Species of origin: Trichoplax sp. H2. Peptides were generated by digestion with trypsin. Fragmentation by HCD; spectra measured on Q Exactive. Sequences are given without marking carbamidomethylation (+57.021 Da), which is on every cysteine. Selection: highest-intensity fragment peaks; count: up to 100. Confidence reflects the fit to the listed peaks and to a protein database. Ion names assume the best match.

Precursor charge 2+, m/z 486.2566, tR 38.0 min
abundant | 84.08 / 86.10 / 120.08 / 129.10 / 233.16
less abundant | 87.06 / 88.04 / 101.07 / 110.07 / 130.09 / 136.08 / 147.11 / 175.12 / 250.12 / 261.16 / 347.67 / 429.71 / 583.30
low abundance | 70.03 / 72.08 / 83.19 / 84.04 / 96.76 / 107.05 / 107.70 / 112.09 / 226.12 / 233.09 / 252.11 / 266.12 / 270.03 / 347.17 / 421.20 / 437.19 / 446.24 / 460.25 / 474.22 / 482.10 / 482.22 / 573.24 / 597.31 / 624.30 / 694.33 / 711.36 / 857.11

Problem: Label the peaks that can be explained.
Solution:
y1 147.11
y4 446.24
y5 583.30
y7++ 429.71
b2 261.16
b6 711.36
y1-H2O 129.10
y1-NH3 130.09
y7-NH3++ 421.20
b6-NH3 694.33
b6-H2O++ 347.17
b6-NH3++ 347.67
a2 233.16
internal-HN 252.11
internal-QH 266.12
internal-HNAN 437.19
immonium Q-NH3 84.04
immonium K-NH3 84.08
immonium L/I 86.10
immonium N 87.06
immonium Q 101.07
immonium H 110.07
immonium F 120.08

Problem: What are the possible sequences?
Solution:
- LFQHNANK (0.99)

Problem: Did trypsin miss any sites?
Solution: No.